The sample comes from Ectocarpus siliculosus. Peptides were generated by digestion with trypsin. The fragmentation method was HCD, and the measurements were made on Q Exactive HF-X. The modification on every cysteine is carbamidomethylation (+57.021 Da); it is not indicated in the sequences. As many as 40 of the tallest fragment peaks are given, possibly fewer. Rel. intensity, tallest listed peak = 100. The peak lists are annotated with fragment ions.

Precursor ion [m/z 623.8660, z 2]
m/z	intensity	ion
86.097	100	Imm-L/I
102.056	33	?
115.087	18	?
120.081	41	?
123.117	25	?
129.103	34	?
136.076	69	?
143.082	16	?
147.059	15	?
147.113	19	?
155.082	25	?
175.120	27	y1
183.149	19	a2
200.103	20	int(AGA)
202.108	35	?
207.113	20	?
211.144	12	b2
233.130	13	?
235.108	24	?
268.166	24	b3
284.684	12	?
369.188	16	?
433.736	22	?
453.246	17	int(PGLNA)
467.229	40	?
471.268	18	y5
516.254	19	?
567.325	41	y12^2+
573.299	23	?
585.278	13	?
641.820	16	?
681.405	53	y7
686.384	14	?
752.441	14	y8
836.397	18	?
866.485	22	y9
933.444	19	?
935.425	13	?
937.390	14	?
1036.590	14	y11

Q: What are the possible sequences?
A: IPGLNAPIPAGAR
How sure: secure, 99%

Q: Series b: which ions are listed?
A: b2 and b3.